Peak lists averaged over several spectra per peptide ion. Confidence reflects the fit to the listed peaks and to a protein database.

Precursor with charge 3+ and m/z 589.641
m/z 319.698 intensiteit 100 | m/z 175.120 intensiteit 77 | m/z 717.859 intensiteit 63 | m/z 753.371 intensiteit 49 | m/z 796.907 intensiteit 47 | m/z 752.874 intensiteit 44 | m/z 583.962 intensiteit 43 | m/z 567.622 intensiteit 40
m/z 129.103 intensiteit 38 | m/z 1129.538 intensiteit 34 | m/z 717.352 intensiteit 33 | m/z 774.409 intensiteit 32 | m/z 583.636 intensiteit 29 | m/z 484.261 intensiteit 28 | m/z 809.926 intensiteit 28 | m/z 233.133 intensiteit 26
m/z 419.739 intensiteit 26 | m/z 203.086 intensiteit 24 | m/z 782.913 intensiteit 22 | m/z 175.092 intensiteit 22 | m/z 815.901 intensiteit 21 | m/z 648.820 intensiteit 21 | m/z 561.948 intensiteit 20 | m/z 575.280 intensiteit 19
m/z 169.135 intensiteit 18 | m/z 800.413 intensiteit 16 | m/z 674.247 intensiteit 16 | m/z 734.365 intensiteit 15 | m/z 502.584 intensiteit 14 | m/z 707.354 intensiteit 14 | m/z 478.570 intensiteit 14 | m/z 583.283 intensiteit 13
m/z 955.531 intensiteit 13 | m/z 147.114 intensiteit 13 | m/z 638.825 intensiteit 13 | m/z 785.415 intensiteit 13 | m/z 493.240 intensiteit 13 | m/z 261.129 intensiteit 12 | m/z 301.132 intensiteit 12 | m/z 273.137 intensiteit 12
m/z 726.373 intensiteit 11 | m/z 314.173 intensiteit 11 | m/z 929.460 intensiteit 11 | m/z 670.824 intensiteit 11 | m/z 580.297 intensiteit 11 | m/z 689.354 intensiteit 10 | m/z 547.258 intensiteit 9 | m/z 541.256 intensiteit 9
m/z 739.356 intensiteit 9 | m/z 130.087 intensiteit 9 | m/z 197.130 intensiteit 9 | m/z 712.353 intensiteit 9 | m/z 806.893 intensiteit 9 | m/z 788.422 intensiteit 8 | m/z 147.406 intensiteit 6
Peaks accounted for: 175.120: y1 | 319.698: y5^2 | 419.739: y7^2 | 484.261: y8^2 | 203.086: b2 | 800.413: b8 | 929.460: b9 | 1129.538: b11 | 796.907: b15^2 | 689.354: y12-17^2 | 774.409: y14-17^2 | 809.926: y15-17^2 | 175.092: a2 | 583.636: p-18^3 | 314.173: internal AEI | 583.962: p-18^3+i
Peptide call: MALGGVRDEAEIRGHR - 0.90
Formula: C72H123N27O23S
Explained intensity: 43%
Cleavages seen: 5 of 15
Protein's organism: Escherichia coli

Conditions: The sample analysed here came from Escherichia coli. Fragmentation | HCD.